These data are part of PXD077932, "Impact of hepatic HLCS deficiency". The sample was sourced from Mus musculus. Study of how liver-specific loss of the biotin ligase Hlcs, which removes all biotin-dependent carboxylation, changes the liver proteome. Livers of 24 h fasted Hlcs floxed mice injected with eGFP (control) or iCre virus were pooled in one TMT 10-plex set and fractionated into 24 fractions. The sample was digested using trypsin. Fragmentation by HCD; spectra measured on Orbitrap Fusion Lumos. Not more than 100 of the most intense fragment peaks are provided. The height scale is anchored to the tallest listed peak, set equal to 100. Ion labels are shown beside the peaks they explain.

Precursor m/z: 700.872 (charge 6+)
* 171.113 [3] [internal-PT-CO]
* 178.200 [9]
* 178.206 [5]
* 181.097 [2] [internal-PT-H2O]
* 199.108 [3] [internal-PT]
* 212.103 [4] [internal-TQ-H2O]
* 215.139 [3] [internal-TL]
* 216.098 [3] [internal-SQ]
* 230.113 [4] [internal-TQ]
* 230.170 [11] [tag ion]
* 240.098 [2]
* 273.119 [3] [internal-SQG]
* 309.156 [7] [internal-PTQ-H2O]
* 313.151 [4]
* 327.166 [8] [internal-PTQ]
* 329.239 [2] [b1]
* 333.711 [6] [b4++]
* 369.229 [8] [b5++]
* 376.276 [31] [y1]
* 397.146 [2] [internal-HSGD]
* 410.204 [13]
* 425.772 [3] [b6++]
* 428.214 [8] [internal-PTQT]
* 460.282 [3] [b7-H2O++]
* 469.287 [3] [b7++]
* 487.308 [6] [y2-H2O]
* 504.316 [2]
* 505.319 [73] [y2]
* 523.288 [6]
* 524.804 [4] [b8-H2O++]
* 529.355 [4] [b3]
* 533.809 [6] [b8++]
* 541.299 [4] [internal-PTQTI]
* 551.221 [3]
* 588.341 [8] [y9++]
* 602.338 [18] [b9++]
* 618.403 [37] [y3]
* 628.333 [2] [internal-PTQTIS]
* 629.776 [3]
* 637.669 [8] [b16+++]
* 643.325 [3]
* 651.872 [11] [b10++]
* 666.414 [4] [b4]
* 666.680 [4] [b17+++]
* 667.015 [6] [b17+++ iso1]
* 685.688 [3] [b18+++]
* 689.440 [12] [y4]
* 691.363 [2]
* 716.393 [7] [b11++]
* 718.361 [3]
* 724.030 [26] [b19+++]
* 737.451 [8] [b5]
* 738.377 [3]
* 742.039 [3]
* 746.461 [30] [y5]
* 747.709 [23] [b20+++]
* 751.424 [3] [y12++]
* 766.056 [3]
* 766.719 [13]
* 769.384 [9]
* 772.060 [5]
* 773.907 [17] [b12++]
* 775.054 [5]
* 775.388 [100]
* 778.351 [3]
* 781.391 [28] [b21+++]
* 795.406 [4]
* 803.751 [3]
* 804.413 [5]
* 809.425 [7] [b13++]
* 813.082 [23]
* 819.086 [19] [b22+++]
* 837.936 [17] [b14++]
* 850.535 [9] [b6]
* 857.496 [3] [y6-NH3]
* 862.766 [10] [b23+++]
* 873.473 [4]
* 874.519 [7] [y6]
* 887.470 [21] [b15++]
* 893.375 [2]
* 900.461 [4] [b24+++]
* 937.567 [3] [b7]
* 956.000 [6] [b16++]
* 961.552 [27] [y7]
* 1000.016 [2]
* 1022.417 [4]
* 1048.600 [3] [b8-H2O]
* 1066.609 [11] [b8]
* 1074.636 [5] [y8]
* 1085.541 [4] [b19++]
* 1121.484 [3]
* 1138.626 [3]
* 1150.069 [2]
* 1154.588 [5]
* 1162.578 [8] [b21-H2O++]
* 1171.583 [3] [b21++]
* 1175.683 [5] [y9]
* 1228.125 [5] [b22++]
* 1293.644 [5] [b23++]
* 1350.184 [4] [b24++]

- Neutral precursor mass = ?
  The expression (m/z − 1.00728) × 6 evaluates to 4199.188 Da.

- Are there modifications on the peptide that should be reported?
  Yes, it has a TMT 6/10/11-plex tag on the N-terminus and a TMT 6/10/11-plex tag on K36.

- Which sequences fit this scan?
  (tmt)-VISHAISEHVEDAGVHSGDATLMLPTQTISQGAIEK(tmt)
Confidence: 99%

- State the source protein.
  Carbamoyl-phosphate synthase [ammonia], mitochondrial (Cps1, Q8C196), residues 1187 to 1222.

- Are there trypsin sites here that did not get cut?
  There are none.